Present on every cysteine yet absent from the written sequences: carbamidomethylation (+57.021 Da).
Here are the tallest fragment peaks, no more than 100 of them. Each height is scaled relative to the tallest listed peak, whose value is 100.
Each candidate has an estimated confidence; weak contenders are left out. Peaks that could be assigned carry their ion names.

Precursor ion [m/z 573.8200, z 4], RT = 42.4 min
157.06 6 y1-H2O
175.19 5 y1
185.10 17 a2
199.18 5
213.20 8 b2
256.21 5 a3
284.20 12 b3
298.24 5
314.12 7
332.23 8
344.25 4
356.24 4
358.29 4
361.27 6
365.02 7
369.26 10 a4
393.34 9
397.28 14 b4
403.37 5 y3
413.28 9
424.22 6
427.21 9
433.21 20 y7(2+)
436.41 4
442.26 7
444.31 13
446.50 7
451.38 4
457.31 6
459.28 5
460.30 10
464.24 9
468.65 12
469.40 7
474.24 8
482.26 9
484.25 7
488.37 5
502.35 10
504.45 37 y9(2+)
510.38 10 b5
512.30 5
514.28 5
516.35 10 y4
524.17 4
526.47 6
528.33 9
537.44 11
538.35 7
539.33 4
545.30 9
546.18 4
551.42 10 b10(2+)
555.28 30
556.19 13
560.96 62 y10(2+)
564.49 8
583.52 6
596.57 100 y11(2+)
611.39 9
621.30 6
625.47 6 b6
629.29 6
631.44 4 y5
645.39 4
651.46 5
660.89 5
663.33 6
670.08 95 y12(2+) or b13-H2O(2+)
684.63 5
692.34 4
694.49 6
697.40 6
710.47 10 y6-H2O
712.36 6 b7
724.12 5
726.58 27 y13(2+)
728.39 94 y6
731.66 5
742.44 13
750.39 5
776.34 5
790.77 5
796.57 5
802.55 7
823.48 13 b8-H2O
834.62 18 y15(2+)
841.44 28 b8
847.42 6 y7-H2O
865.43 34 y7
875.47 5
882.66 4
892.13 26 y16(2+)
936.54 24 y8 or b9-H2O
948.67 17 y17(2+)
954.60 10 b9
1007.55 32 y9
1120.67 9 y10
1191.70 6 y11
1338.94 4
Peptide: LVALIDSELFAIAAHPDLVER [high, 99%]
Modified residues: none; Formula: C105H170N26O31; Mass error: -0.7 ppm; Bond coverage: 17 of 20; Observed mass: 2291.251 Da; Stretches of unproven order: L1-V2, V19-E20

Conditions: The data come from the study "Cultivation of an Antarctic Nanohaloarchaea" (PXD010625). Recorded for this sample: run type: fraction series; organism: Candidatus Nanohaloarchaeum antarcticus with Halorubrum lacusprofundi (enrichment co-culture); material: cells (whole cell protein extract); extract: SDS-PAGE gel slice, in-gel trypsin digest; fraction: gel slice below 52 kDa. Digestion: trypsin. Mass spectrometer used: Orbitrap Fusion Lumos. Expect fragment mass errors of up to 0.5 m/z.